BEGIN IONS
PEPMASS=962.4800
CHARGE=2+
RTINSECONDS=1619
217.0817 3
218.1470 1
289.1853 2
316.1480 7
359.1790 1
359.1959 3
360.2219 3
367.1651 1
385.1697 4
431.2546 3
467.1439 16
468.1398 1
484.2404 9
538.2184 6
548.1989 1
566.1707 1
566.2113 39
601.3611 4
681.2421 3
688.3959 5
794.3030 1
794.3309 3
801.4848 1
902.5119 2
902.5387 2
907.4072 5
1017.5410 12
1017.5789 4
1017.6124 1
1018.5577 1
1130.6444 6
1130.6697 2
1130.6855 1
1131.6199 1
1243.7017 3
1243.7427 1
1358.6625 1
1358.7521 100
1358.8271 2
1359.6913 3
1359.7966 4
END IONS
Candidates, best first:
- SEVC[Trioxidation]VDLLDTLSGLAAAAK	90%
Chemical formula: C80H138N20O32S
Theoretical neutral mass: 1922.9507 Da
Bond coverage: 15 of 18
Order taken from the database: S1-E2, G13-L14, A18-K19
Assigned peaks:
| m/z | ion |
|---|---|
| 217.0817 | b2 |
| 218.1470 | y2 |
| 289.1853 | y3 |
| 316.1480 | b3 |
| 360.2219 | y4 |
| 431.2546 | y5 |
| 467.1439 | b4 |
| 538.2184 | a5 |
| 548.1989 | b5-H2O |
| 566.2113 | b5 |
| 601.3611 | y7 |
| 681.2421 | b6 |
| 688.3959 | y8 |
| 794.3309 | b7 |
| 801.4848 | y9 |
| 902.5387 | y10 |
| 907.4072 | b8 |
| 1017.5410 | y11 |
| 1130.6444 | y12 |
| 1243.7427 | y13 |
| 1358.7521 | y14 |

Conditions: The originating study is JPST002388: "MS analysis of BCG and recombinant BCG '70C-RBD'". Sample details: organism: Mycobacterium bovis BCG; medium: Sauton medium; extract: SDS-PAGE gel band, in-gel trypsin digest. Proteolytic enzyme: trypsin. The experiment used TripleTOF 5600 as its mass spectrometer.